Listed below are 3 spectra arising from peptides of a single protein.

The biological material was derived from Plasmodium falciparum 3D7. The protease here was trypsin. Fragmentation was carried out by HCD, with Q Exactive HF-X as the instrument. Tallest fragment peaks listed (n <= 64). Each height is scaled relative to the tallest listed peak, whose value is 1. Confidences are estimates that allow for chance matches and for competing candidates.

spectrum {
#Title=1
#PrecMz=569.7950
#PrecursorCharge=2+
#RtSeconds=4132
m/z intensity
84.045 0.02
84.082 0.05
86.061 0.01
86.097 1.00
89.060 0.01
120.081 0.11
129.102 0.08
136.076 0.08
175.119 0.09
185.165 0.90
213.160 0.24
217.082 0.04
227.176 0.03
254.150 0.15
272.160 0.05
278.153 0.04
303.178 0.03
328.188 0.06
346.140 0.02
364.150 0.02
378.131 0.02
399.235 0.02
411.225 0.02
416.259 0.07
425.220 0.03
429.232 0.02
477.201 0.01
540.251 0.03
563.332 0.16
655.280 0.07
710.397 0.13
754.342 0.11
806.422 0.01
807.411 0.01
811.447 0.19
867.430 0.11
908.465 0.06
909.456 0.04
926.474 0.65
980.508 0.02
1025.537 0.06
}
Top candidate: GTILVDDFMK - 0.99
Ion assignments: imm K-NH3 at 84.082, imm L/I at 86.097, imm F at 120.081, y1-H2O at 129.102, b3-H2O at 254.150, b3 at 272.160, y2 at 278.153, LVD internal at 328.188, DDF internal at 378.131, y3 at 425.220, VDDF internal at 477.201, y4 at 540.251, y5 at 655.280, y6 at 754.342, y7 at 867.430, y8 at 980.508

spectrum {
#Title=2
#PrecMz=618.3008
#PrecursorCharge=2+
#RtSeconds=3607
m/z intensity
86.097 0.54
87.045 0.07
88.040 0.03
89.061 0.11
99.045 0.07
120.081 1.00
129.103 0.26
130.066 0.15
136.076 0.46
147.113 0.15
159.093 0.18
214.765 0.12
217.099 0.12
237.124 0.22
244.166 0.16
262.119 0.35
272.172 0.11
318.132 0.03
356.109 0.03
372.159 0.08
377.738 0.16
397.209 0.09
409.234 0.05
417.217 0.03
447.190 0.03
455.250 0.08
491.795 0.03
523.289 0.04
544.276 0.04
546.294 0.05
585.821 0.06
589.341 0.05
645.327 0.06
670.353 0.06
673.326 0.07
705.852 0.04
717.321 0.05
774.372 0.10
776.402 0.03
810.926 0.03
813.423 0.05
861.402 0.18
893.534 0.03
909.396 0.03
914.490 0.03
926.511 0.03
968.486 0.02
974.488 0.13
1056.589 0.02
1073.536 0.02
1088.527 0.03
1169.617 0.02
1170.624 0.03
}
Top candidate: FNLSETFYSK - 0.99
Ion assignments: imm L/I at 86.097, imm F at 120.081, y1-H2O at 129.103, imm Y at 136.076, y1 at 147.113, b2 at 262.119, SET internal at 318.132, y3 at 397.209, y4 at 544.276, y5 at 645.327, y6 at 774.372, y7 at 861.402, y8 at 974.488, y9 at 1088.527

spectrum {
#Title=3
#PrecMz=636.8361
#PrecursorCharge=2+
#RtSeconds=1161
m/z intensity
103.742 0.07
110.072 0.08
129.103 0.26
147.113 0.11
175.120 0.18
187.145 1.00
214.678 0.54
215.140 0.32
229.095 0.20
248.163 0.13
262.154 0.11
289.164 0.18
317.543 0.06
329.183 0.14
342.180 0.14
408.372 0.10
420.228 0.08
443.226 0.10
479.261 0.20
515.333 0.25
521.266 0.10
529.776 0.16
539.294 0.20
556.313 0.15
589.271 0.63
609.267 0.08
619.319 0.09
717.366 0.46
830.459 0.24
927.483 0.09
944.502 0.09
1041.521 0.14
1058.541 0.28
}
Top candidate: TINNLKGNENR - 0.99
Ion assignments: y1 at 175.120, a2 at 187.145, b2 at 215.140, NN internal at 229.095, y2 at 289.164, b3 at 329.183, INN internal at 342.180, b4 at 443.226, y9-NH3^2+ at 521.266, y9^2+ at 529.776, b5-NH3 at 539.294, b5 at 556.313, y5 at 589.271, y6 at 717.366, y7 at 830.459, y8-NH3 at 927.483, y8 at 944.502, y9-NH3 at 1041.521, y9 at 1058.541

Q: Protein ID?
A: Multidrug resistance protein 1 (PF3D7_0523000, Q7K6A5).

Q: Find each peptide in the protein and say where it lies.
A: FNLSETFYSK (257-266), TINNLKGNENR (604-614), GTILVDDFMK (1056-1065).

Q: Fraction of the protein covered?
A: 31 of 1419 residues; coverage 2%.